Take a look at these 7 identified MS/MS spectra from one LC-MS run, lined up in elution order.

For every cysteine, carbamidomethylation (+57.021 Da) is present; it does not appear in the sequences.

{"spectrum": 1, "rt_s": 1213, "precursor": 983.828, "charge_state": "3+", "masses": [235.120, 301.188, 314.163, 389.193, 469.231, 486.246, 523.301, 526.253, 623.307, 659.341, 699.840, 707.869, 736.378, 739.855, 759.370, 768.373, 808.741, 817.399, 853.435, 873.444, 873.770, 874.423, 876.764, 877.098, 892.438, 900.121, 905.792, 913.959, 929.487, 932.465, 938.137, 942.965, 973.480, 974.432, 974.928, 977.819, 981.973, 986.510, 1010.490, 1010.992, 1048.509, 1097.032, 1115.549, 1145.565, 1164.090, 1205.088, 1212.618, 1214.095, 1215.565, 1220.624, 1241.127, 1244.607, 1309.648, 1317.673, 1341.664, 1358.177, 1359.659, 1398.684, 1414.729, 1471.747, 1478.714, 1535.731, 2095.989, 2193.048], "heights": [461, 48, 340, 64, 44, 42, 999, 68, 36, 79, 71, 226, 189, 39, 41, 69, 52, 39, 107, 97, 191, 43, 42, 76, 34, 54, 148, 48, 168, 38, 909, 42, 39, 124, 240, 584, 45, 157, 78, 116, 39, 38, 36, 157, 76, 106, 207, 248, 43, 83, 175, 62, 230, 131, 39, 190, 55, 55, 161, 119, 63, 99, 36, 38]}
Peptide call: HPPHGPPPLGPCPHGPPPHGPPPDGPPPR, 99%
Organism: Equus caballus
Observed mass: 2948.462 Da
Matched peaks: y_5 = 523.30 | y_9 = 929.49 | y_10 = 986.51 | y_12 = 1220.62 | y_13 = 1317.67 | y_13++ = 659.34 | y_14 = 1414.73 | y_14++ = 707.87 | y_15 = 1471.75 | y_15++ = 736.38 | y_17++ = 853.44 | y_19++ = 981.97 | y_20++ = 1010.49 | y_22++ = 1115.55 | y_23++ = 1164.09 | y_24++ = 1212.62 | y_25++ = 1241.13 | y_26++ = 1309.65 | y_27++ = 1358.18 | y_27+++ = 905.79 | y_28+++ = 938.14 | b_2 = 235.12 | b_4 = 469.23 | b_5 = 526.25 | b_6 = 623.31 | b_12 = 1244.61 | b_13 = 1341.66 | b_14 = 1478.71 | b_14++ = 739.86 | b_15 = 1535.73 | b_15++ = 768.37 | b_18++ = 913.96 | b_20++ = 1010.99 | b_24++ = 1214.10 | b_3-H2O = 314.16 | b_15-H2O++ = 759.37 | b_19-H2O++ = 973.48 | b_24-H2O++ = 1205.09 | precursor-H2O+++ = 977.82 | internal-PPHG = 389.19 | internal-PPHGP = 486.25

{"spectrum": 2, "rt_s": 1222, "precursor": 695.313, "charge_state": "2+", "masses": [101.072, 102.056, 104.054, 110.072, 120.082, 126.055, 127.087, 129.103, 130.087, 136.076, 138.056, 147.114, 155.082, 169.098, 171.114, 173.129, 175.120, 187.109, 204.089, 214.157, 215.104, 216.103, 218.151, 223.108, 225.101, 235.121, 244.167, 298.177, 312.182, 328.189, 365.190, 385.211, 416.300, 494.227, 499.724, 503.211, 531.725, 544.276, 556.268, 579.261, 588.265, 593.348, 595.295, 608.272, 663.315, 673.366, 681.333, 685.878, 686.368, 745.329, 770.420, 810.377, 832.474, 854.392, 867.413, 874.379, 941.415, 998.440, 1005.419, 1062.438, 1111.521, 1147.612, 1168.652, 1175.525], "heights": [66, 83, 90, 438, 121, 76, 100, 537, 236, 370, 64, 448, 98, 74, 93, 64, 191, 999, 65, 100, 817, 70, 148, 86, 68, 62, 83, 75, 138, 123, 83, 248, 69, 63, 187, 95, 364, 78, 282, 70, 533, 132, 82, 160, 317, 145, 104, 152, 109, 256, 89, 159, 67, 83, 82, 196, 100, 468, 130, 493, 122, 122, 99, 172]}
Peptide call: DVLGMEHNEM[+15.9949]AK, 99%
Organism: Equus caballus
Observed mass: 1388.611 Da
Matched peaks: y_1 = 147.11 | y_2 = 218.15 | y_3 = 365.19 | y_4 = 494.23 | y_5 = 608.27 | y_6 = 745.33 | y_7 = 874.38 | y_8 = 1005.42 | y_8++ = 503.21 | y_9 = 1062.44 | y_9++ = 531.73 | y_10 = 1175.53 | y_10++ = 588.27 | b_2 = 215.10 | b_3 = 328.19 | b_4 = 385.21 | y_1-H2O = 129.10 | y_1-NH3 = 130.09 | y_5-CH4SO = 544.28 | y_6-CH4SO = 681.33 | y_7-CH4SO = 810.38 | y_8-CH4SO = 941.42 | y_9-CH4SO = 998.44 | y_9-CH4SO++ = 499.72 | y_10-CH4SO = 1111.52 | y_10-CH4SO++ = 556.27 | y_10-H2O++ = 579.26 | a_2 = 187.11 | precursor-CH4SO++ = 663.32 | internal-LG = 171.11 | Imm-E = 102.06 | Imm-M = 104.05 | Imm-H = 110.07

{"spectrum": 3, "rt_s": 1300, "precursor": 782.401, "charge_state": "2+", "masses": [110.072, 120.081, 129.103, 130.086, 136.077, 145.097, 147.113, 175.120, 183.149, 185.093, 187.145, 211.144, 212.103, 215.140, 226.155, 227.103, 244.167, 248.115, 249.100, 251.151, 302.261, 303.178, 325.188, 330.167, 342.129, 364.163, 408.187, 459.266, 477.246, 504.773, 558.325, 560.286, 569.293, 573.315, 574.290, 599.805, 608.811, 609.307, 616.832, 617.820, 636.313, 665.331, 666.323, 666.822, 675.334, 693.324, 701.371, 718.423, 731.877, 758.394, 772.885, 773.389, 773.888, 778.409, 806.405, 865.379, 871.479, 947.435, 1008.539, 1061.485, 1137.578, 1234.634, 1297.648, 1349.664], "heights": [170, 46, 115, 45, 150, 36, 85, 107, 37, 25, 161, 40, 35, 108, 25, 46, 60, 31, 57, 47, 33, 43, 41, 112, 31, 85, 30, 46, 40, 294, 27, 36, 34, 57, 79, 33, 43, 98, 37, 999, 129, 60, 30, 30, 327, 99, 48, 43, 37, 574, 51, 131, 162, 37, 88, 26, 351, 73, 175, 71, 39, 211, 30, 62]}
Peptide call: TLDPEHLGQNGVQR, 99%
Organism: Equus caballus
Observed mass: 1562.787 Da
Matched peaks: y_1 = 175.12 | y_2 = 303.18 | y_4 = 459.27 | y_5 = 573.32 | y_6 = 701.37 | y_7 = 758.39 | y_8 = 871.48 | y_9 = 1008.54 | y_9++ = 504.77 | y_10 = 1137.58 | y_10++ = 569.29 | y_11 = 1234.63 | y_11++ = 617.82 | y_12 = 1349.66 | y_12++ = 675.33 | y_13++ = 731.88 | b_2 = 215.14 | b_3 = 330.17 | b_6 = 693.32 | b_7 = 806.41 | y_10-H2O++ = 560.29 | y_11-H2O++ = 608.81 | y_11-NH3++ = 609.31 | y_12-H2O++ = 666.32 | y_12-NH3++ = 666.82 | a_2 = 187.15 | a_6 = 665.33 | a_7 = 778.41 | precursor-H2O++ = 773.39 | precursor-NH3++ = 773.89 | internal-PE = 227.10 | internal-HL = 251.15 | internal-DPE = 342.13 | internal-PEH = 364.16 | internal-PEHL = 477.25 | Imm-H = 110.07

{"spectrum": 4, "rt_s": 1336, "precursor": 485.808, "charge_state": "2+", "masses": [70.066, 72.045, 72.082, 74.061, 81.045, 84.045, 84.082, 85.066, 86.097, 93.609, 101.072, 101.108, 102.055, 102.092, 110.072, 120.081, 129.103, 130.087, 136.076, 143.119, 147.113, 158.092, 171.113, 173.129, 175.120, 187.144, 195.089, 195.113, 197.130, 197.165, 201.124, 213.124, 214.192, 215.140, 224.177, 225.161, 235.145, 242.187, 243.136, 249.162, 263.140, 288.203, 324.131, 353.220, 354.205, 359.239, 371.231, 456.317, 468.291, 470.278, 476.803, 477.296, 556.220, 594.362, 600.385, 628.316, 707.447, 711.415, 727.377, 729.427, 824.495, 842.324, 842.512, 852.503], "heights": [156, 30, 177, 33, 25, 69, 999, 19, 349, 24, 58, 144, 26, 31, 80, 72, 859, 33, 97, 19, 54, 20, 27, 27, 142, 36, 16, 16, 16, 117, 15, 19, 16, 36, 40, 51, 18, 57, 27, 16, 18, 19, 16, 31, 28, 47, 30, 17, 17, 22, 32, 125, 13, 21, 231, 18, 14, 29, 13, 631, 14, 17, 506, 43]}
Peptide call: KLEIQALR, 99%
Organism: Equus caballus
Observed mass: 969.601 Da
Matched peaks: y_1 = 175.12 | y_2 = 288.20 | y_3 = 359.24 | y_5 = 600.39 | y_6 = 729.43 | y_7 = 842.51 | b_2 = 242.19 | b_3 = 371.23 | y_1-NH3 = 158.09 | y_4-NH3 = 470.28 | y_6-H2O = 711.42 | y_7-H2O = 824.50 | b_2-H2O = 224.18 | b_2-NH3 = 225.16 | b_3-H2O = 353.22 | b_3-NH3 = 354.21 | b_5-H2O = 594.36 | a_1 = 101.11 | a_2 = 214.19 | precursor-H2O++ = 476.80 | precursor-NH3++ = 477.30 | internal-LE-CO = 215.14 | internal-LE = 243.14 | Imm-E-H2O = 84.05 | Imm-K-NH3 = 84.08 | Imm-L/I = 86.10 | Imm-Q = 101.07 | Imm-E = 102.06

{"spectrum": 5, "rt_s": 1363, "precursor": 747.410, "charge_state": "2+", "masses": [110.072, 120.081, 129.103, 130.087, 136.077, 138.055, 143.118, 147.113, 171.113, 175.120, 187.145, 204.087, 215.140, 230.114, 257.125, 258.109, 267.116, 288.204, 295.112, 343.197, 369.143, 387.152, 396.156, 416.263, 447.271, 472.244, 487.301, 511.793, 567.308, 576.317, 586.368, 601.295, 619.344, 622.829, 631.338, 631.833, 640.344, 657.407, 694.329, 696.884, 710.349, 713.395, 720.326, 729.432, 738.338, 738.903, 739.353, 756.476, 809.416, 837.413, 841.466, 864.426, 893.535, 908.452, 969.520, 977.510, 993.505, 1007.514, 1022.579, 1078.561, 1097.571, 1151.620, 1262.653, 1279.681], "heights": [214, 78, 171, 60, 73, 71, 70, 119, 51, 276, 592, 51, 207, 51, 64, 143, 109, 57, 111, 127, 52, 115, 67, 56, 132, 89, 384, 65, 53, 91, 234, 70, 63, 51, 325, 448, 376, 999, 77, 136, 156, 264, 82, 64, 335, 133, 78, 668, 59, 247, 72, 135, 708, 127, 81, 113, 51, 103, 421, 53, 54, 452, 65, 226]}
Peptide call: TLQEEHVAVAQLR, 99%
Organism: Equus caballus
Observed mass: 1492.805 Da
Matched peaks: y_1 = 175.12 | y_2 = 288.20 | y_3 = 416.26 | y_4 = 487.30 | y_5 = 586.37 | y_6 = 657.41 | y_7 = 756.48 | y_8 = 893.54 | y_8++ = 447.27 | y_9 = 1022.58 | y_9++ = 511.79 | y_10 = 1151.62 | y_10++ = 576.32 | y_11 = 1279.68 | y_11++ = 640.34 | y_12++ = 696.88 | b_2 = 215.14 | b_3 = 343.20 | b_4 = 472.24 | b_6 = 738.34 | b_7 = 837.41 | b_8 = 908.45 | b_9 = 1007.51 | b_10 = 1078.56 | y_10-H2O++ = 567.31 | y_11-NH3 = 1262.65 | y_11-H2O++ = 631.34 | y_11-NH3++ = 631.83 | a_2 = 187.15 | a_6 = 710.35 | a_7 = 809.42 | precursor-NH3++ = 738.90 | internal-VA-CO = 143.12 | internal-VA = 171.11 | internal-QE-CO = 230.11 | internal-QE = 258.11 | internal-QEE-H2O = 369.14 | internal-QEE = 387.15 | internal-EEH = 396.16 | Imm-H = 110.07

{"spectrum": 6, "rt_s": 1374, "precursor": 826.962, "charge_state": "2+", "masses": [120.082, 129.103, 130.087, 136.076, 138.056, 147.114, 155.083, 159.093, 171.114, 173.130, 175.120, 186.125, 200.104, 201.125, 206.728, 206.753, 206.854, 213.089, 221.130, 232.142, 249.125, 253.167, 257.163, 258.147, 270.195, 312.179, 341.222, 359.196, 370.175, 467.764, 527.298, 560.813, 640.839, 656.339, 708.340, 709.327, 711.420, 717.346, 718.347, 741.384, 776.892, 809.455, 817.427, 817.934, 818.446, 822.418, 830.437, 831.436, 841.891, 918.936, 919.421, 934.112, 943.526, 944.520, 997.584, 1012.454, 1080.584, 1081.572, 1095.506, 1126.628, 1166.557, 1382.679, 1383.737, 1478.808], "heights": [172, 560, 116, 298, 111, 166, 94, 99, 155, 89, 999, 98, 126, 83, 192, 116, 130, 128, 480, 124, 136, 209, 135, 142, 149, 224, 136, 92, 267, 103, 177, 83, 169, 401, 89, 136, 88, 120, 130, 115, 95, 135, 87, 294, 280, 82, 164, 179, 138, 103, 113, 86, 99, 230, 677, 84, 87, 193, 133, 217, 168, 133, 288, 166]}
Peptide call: LRQEEPQSLQAVVR, 90%
Organism: Equus caballus
Observed mass: 1651.909 Da
Matched peaks: y_1 = 175.12 | y_9 = 997.58 | y_10 = 1126.63 | y_12 = 1383.74 | b_2 = 270.20 | b_4 = 527.30 | b_5 = 656.34 | b_9 = 1081.57 | b_11++ = 640.84 | b_13 = 1478.81 | y_2-NH3 = 257.16 | b_2-NH3 = 253.17 | precursor-NH3++ = 818.45

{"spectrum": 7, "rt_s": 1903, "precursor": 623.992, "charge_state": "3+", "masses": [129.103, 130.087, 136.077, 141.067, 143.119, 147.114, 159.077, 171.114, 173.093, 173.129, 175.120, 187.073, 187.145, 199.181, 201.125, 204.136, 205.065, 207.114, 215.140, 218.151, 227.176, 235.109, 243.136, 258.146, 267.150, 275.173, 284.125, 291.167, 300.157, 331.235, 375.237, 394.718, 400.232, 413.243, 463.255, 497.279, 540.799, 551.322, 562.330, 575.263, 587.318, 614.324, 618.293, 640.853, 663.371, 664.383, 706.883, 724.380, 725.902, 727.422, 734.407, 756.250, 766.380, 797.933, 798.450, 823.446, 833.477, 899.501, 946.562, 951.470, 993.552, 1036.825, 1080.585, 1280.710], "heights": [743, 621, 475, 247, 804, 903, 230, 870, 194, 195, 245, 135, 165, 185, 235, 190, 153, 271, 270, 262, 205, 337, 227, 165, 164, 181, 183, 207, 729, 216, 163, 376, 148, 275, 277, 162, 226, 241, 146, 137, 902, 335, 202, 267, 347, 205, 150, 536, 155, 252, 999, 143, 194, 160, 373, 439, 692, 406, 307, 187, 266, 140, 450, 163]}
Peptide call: AGM[+15.9949]GSGLSLSGIVHPDLSR, 99%
Organism: Equus caballus
Observed mass: 1868.954 Da
Matched peaks: y_1 = 175.12 | y_3 = 375.24 | y_5 = 587.32 | y_6 = 724.38 | y_7 = 823.45 | y_9 = 993.55 | y_9++ = 497.28 | y_10 = 1080.59 | y_10++ = 540.80 | y_12 = 1280.71 | y_12++ = 640.85 | y_14++ = 725.90 | y_16++ = 797.93 | internal-SGL = 258.15

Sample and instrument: The sample derives from Equus caballus. Sample conditions: material: airway mucus from bronchoalveolar lavage fluid; extract: Alcian Blue precipitated mucus pellet, FASP tryptic digest. Protein digestion was performed with trypsin. Spectra were recorded on Q Exactive HF using HCD fragmentation.